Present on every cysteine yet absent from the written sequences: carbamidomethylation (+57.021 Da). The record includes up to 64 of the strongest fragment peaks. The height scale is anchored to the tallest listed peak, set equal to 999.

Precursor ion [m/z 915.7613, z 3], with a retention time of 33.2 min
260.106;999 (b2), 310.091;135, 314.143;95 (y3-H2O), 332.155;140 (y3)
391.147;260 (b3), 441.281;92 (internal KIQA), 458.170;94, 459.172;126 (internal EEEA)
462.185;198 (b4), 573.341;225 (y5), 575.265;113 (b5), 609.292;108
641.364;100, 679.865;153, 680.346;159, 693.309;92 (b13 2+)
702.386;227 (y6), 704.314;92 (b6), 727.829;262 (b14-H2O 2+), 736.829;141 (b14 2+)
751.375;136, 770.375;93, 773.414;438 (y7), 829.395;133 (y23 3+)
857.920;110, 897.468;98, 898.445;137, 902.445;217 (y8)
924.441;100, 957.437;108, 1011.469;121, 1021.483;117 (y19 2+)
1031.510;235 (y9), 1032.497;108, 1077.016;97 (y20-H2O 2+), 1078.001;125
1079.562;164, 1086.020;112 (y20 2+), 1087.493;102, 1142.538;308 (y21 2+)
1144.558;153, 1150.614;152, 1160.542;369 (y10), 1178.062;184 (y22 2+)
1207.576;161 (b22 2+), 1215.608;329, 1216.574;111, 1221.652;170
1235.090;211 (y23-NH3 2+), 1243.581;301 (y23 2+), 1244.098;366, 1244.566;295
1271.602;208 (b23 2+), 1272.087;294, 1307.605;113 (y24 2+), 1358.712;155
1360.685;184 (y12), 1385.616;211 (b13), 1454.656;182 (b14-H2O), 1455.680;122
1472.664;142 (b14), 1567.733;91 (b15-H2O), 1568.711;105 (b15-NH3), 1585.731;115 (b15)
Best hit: MQMALESVDHTAASIEEEAEKIQAN (prob. 0.99)
Modified residues: none; Chemical formula: C113H185N31O44S2; Calculated monoisotopic mass: 2744.2633 Da; Matched intensity: 63%; Backbone bonds with an ion: 16 of 24; Source protein: PspA/IM30 family protein (MXAN_5703, Q1D0I2); Position in protein: 184-208; Protein's organism: Myxococcus xanthus

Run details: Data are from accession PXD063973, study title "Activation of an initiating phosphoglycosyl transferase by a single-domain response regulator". The analysed material came from Myxococcus xanthus DK 1622. Sample details: strain: DK1622 background; material: cells. Enzyme used for proteolysis: trypsin. Setup: Orbitrap Exploris 480, HCD.